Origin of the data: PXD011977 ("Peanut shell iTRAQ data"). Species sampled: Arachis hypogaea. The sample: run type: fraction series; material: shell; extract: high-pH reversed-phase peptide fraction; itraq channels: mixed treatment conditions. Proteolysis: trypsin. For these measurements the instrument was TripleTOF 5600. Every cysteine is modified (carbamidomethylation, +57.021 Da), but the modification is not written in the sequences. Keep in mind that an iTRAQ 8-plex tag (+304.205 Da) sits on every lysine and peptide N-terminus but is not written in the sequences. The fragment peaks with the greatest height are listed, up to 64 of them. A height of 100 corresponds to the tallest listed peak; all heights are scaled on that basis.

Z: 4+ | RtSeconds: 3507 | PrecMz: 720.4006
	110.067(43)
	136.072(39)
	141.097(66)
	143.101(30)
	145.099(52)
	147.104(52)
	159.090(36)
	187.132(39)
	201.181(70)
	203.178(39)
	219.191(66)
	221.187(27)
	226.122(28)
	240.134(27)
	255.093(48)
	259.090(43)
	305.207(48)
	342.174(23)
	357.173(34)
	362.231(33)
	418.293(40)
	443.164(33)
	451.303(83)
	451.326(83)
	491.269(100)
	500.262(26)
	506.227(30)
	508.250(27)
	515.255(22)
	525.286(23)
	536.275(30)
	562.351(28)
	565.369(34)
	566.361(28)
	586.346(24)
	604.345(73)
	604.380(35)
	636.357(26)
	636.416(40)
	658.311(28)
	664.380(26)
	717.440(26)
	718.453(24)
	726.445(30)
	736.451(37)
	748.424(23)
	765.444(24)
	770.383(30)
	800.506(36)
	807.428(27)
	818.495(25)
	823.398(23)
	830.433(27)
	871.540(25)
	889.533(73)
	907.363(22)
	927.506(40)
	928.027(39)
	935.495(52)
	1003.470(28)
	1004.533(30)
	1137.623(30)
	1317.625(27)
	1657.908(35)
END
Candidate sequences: {"GEILTALAQFGHDLTLEEANK": "90%"}
Modifications: only the fixed ones
Calculated monoisotopic mass: 2877.5697 Da
Error: +1.2 ppm
Matched intensity: 23%
Measured neutral mass: 2877.573 Da
Fragment assignments: 451.33: y1, 565.37: y2, 765.44: y4, 362.23: b1, 491.27: b2, 717.44: b4, 818.50: b5, 889.53: b6, 1657.91: b13, 748.42: y4-NH3, 830.43: y12-H2O++, 586.35: b3-H2O, 927.51: b15-H2O++